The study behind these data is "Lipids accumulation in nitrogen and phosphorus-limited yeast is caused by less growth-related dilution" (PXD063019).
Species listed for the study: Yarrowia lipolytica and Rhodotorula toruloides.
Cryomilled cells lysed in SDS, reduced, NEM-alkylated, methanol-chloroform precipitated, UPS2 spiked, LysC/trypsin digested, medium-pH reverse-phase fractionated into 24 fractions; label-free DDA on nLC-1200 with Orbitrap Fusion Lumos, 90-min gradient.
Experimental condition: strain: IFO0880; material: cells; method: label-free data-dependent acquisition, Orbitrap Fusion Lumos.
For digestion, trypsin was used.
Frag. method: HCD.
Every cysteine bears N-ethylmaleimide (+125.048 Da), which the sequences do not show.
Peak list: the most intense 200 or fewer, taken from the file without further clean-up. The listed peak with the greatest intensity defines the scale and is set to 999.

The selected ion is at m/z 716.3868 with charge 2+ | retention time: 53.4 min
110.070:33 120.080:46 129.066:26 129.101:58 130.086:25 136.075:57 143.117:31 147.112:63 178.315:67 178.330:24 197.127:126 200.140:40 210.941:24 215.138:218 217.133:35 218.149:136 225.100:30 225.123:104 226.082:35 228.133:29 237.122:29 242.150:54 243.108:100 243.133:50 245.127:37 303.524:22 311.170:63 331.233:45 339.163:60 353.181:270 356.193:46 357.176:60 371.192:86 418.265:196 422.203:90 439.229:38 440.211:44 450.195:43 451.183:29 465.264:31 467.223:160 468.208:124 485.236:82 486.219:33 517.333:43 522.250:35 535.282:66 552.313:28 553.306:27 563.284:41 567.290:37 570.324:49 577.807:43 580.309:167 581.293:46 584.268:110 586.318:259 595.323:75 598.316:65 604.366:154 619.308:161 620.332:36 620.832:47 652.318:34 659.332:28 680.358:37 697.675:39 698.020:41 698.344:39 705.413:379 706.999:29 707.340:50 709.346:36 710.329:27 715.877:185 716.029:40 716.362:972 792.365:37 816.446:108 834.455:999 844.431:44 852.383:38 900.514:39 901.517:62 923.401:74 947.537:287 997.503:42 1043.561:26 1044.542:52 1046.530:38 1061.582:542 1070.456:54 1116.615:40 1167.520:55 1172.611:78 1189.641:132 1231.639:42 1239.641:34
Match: ELQNIETSVSIAK
Match confidence: very strong
Precursor error: -1.8 ppm | Bonds covered: 11 of 12 | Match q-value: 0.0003
Explained peaks:
mz,ion
147.11,y1
218.15,y2
331.23,y3
418.27,y4
517.33,y5
604.37,y6
705.41,y7
834.46,y8
947.54,y9
1061.58,y10
1189.64,y11
595.32,y11++
243.13,b2
371.19,b3
485.24,b4
598.32,b5
129.10,y1-H2O
130.09,y1-NH3
200.14,y2-H2O
816.45,y8-H2O
465.26,y9-H2O++
1172.61,y11-NH3
586.32,y11-H2O++
225.12,b2-H2O
353.18,b3-H2O
467.22,b4-H2O
468.21,b4-NH3
580.31,b5-H2O
581.29,b5-NH3
709.35,b6-H2O
710.33,b6-NH3
215.14,a2
570.32,a5
228.13,internal NI
242.15,internal LQ
243.11,internal QN
339.16,internal NIE-H2O
356.19,internal LQN
357.18,internal NIE